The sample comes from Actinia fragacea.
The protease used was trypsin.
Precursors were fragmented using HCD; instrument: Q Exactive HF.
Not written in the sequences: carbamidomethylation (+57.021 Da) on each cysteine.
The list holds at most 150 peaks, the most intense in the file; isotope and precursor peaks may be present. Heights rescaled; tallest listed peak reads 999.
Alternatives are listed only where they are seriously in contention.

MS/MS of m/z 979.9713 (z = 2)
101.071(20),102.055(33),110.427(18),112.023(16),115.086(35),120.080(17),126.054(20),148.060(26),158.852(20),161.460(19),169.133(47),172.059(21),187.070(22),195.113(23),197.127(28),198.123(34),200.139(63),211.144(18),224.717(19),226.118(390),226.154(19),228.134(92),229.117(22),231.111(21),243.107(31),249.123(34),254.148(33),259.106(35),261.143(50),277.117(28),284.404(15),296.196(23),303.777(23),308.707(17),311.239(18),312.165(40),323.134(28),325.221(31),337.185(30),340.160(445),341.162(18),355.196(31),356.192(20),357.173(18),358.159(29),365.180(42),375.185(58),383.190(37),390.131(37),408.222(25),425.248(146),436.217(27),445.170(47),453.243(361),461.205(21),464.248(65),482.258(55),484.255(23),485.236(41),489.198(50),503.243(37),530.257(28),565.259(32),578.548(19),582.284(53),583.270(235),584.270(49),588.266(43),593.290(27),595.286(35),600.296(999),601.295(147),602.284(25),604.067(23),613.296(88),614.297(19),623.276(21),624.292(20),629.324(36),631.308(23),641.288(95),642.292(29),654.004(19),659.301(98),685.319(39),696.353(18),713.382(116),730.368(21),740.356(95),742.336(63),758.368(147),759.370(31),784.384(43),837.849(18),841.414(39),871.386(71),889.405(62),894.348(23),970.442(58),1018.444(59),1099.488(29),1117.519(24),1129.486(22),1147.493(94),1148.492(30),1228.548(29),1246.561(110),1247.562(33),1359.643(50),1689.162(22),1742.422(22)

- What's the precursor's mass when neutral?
  Result 1957.928 Da; calc: (m/z − 1.00728) × 2.

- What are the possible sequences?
  EFEGPVVMEEVIPQNLE
Conf.: 0.99

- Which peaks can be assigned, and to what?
  148.060 [y1+ +E]; 261.143 [y2+ +L]; 375.185 [y3+ +N]; 503.243 [y4+ +Q]; 600.296 [y5+ +P]; 713.382 [y6+ +I]; 277.117 [b2+ +EF]; 659.301 [b6+]; 758.368 [b7+ +V]; 889.405 [b8+ +M]; 1018.444 [b9+ +E]; 1147.493 [b10+ +E]; 1246.561 [b11+ +V]; 1359.643 [b12+ +I]; 357.173 [y3-H2O+]; 358.159 [y3-NH3+]; 485.236 [y4-H2O+]; 582.284 [y5-H2O+]; 583.270 [y5-NH3+]; 696.353 [y6-NH3+]; 259.106 [b2-H2O+]; 445.170 [b4-H2O+]; 641.288 [b6-H2O+]; 740.356 [b7-H2O+]; 1129.486 [b10-H2O+]; 1228.548 [b11-H2O+]; 102.055 [a1+]; 249.123 [a2+]; 631.308 [a6+]; 730.368 [a7+]; 169.133 [internal-PV-CO]; 187.070 [internal-EG]; 197.127 [internal-PV]; 198.123 [internal-PQ-CO]; 200.139 [internal-NL-CO]; 211.144 [internal-IP]; 226.118 [internal-PQ]; 228.134 [internal-NL]; 229.117 [internal-EV]; 243.107 [internal-QN]; 254.148 [internal-GPV]; 296.196 [internal-PVV]; 340.160 [internal-PQN]; 356.192 [internal-QNL]; 383.190 [internal-EGPV]; 390.131 [internal-MEE]; 453.243 [internal-IPQN]; 489.198 [internal-VMEE]; 685.319 [internal-PVVMEE]; 101.071 [Imm-Q]; 120.080 [Imm-F]; 341.162 [internal-PQN 13C]; 584.270 [y5-NH3+ 13C]; 601.295 [y5+ 13C]; 642.292 [b6-H2O+ 13C]; 759.370 [b7+ 13C]; 1148.492 [b10+ 13C]; 1247.562 [b11+ 13C]

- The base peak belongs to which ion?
  The identity of the m/z 600.296 peak is y5+: the last 5 residues (PQNLE), charge 1+.

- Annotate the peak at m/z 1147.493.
  Assignment for m/z 1147.493: b10+, i.e. the first 10 residues (EFEGPVVMEE), charge 1+.

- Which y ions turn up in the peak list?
  y1, y2, y3, y4, y5 and y6.

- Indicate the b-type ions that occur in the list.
  b2, b6, b7, b8, b9, b10, b11 and b12.